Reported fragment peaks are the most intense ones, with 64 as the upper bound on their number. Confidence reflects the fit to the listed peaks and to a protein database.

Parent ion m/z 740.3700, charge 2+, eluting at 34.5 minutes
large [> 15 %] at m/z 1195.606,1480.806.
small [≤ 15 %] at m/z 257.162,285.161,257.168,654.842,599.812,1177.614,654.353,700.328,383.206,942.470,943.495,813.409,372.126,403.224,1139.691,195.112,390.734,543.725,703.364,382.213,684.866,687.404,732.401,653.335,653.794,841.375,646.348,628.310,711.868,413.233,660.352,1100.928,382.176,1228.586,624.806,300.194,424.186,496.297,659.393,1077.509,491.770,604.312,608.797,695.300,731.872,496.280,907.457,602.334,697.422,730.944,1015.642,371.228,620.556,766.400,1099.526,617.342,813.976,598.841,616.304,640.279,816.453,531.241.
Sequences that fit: {"[+57.0215]-NLPGVELC[+57.0215]HVER": "80%"}
Neutral mass: 1478.725 Da
Matched peaks: 257.162 [a2]; 285.161 [b2]; 382.213 [b3]; 403.224 [y3]; 496.280 [int PGVEL]; 653.335 [b11^2]; 654.842 [y11^2]; 700.328 [y5]; 731.872 [p-NH3^2]; 813.409 [y6]; 942.470 [y7]; 1077.509 [b9]; 1195.606 [y10]

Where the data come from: The sample was obtained from Arabidopsis thaliana. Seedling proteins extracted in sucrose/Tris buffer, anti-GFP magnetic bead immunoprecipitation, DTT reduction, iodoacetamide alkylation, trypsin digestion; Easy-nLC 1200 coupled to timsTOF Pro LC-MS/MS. Digested with trypsin. Spectra were acquired by CID fragmentation; the instrument was timsTOF Pro.